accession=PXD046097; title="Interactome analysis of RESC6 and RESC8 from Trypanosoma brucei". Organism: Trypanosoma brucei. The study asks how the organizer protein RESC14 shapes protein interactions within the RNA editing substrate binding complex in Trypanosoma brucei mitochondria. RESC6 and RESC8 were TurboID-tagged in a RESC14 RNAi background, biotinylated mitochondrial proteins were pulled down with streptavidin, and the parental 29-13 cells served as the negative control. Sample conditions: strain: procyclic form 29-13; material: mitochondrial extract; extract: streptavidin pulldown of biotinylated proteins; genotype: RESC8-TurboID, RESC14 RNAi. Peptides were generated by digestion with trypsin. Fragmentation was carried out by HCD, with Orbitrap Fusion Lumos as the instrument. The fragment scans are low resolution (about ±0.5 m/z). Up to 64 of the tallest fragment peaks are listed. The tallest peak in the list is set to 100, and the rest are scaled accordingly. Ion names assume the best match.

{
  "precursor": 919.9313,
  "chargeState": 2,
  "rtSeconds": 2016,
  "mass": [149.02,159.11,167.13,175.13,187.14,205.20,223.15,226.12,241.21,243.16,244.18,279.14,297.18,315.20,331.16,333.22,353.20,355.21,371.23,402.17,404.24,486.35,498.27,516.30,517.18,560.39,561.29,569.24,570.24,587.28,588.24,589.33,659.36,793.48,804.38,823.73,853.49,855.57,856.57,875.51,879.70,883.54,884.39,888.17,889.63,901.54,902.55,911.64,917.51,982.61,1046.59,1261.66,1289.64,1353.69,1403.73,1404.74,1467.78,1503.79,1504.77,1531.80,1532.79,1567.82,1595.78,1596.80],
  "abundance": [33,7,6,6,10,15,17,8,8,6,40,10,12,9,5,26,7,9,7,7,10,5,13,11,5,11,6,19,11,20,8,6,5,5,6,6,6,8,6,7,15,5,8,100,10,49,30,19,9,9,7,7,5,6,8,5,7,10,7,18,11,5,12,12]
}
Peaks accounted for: 159.11: W immonium | 226.12: y(2)-H2O | 244.18: y(2) | 355.21: y(3)-NH3 | 486.35: y(4) | 793.48: y(7) | 804.38: b(6) | 917.51: b(7) | 1046.59: b(8) | 1261.66: y(11)-NH3 | 1353.69: b(11) | 1467.78: b(12) | 1567.82: a(13) | 1595.78: b(13) | 1596.80: b(13) isotope
Possible identities:
1. REM(ox)QGWIESGYNQPK: 99%
Modified residues: oxidation on M3
Chemical formula: C79H119N23O26S
Monoisotopic mass: 1837.8417 Da
Mass error: +3.4 ppm
Share of listed intensity explained: 18%
Precursor neutral mass: 1837.848 Da
Order not fixed by the main ion series: R1-W6, S9-Y11, P14-K15